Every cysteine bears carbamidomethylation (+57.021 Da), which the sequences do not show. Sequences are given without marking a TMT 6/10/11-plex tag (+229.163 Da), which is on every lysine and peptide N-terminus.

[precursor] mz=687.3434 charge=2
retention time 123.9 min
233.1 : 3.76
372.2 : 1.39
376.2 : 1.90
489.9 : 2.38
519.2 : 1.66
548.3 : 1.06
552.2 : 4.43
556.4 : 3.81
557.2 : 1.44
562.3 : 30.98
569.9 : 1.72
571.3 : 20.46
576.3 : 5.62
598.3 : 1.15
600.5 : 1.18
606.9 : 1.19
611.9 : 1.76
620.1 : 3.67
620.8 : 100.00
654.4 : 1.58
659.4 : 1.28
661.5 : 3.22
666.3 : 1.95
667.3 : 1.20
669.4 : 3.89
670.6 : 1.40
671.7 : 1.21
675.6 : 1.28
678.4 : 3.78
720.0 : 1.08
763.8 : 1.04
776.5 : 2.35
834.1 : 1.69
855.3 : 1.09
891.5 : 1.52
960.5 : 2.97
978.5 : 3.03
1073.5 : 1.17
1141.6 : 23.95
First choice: AAFGISDSYVD (secure)
PTMs: only the fixed ones; Monoisotopic mass: 1372.6714 Da; Organism: Homo sapiens
Ions assigned:
- 1141.6: b9
- 571.3: b9++
- 576.3: b4
- 678.4: precursor-H2O++
- 233.1: y2
- 661.5: a5
- 978.5: b8
- 960.5: b8-H2O
- 776.5: b6
- 891.5: b7

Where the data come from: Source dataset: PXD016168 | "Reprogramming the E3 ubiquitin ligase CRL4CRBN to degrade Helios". Taxonomy: Homo sapiens. Sample details: run type: fraction series; strain: Jurkat; material: cells; health: T-cell acute lymphoblastic leukemia cell line; time: 4 hours; tmt channels: vehicle (DMSO) x3, ALV1 1 µM, ALV2 1 µM; fraction: 9. The peptides come from proteins digested with trypsin. These are CID spectra acquired on Orbitrap Fusion Lumos. Low-resolution MS/MS; allow 0.5 m/z on fragment masses.